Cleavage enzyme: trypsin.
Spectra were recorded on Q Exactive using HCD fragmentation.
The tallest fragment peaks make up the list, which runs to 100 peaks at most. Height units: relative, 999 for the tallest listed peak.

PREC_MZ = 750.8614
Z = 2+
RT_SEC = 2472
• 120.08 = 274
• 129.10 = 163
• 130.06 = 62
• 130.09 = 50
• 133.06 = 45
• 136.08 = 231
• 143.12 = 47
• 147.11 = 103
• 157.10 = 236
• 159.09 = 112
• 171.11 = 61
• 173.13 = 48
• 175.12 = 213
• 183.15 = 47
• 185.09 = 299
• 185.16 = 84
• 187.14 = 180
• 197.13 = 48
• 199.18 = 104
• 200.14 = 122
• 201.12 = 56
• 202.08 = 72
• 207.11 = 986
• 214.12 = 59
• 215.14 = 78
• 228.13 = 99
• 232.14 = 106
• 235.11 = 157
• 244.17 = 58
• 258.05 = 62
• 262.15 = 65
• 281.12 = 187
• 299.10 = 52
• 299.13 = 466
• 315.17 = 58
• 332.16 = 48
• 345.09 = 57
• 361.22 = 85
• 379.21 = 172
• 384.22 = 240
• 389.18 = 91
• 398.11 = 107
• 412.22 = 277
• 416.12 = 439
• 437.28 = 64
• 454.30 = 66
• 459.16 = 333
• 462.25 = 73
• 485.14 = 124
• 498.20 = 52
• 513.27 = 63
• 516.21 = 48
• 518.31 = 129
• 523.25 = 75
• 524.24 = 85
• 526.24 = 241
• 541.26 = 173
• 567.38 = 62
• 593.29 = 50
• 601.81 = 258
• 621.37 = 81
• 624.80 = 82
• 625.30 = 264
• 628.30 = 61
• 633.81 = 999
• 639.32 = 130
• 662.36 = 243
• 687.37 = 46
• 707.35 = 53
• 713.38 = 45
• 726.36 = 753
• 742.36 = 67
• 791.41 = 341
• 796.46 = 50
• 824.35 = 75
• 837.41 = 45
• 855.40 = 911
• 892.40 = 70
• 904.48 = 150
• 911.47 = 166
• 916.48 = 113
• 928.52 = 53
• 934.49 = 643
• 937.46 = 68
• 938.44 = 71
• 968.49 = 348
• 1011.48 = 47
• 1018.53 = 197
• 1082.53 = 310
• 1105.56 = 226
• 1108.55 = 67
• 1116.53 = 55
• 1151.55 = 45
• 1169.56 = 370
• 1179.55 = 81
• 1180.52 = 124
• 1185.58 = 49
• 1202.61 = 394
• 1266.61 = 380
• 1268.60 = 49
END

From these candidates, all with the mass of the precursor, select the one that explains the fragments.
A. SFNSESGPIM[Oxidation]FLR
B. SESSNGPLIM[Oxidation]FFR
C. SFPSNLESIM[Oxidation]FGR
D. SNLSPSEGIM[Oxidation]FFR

The answer is C.

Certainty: 0.99
Fragment annotation: 175.12: y1, 232.14: y2, 379.21: y3, 526.24: y4, 639.32: y5, 726.36: y6, 855.40: y7, 968.49: y8, 1082.53: y9, 1169.56: y10, 1266.61: y11, 633.81: y11^2+, 707.35: y12^2+, 235.11: b2, 332.16: b3, 462.25: y4-CH4SO, 662.36: y6-CH4SO, 791.41: y7-CH4SO, 904.48: y8-CH4SO, 1018.53: y9-CH4SO, 1105.56: y10-CH4SO, 1151.55: y10-H2O, 1202.61: y11-CH4SO, 601.81: y11-CH4SO^2+, 624.80: y11-H2O^2+, 625.30: y11-NH3^2+, 516.21: b5-NH3, 628.30: b6-H2O, 207.11: a2, 157.10: int. PS-CO, 173.13: int. SI-CO, 185.09: int. PS, 200.14: int. NL-CO, 201.12: int. SI, 202.08: int. SN, 228.13: int. NL, 281.12: int. PSN-H2O, 299.13: int. PSN, 315.17: int. SNL, 412.22: int. PSNL, 541.26: int. PSNLE, 120.08: immonium F